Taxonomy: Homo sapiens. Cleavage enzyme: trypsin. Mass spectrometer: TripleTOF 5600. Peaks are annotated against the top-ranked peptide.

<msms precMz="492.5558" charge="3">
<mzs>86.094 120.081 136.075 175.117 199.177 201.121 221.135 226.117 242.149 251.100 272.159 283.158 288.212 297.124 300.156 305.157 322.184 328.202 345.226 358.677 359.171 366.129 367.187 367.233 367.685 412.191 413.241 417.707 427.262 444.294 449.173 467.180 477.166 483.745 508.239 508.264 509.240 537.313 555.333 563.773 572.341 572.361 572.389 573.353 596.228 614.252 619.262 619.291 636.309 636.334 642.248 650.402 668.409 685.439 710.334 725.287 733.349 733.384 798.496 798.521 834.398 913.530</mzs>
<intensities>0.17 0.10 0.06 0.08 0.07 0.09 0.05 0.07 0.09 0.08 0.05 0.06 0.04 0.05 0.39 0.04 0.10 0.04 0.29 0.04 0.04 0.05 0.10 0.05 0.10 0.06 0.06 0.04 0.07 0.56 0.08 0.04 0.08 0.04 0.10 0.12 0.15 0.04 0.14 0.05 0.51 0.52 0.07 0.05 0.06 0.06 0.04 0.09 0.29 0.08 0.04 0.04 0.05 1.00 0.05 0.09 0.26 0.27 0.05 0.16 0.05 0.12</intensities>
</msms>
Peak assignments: 120.081 imm F, 136.075 imm Y, 175.117 y1, 226.117 y3²⁺, 305.157 y2-NH3, 322.184 y2, 358.677 y6-NH3²⁺, 367.187 y6²⁺, 417.707 y7²⁺, 477.166 b4-H2O, 508.239 y4, 563.773 y9-H2O²⁺, 619.291 y5-NH3, 636.309 y5, 642.248 b5, 725.287 b6-H2O, 733.349 y6, 834.398 y7
Sequences that fit:
- ESDYFTPQGEFR [firm]
Modifications: none; Formula: C66H90N16O23; Cleavages seen: 7 of 11; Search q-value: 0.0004; Species: Homo sapiens; Order not shown by the fragments: E1-F5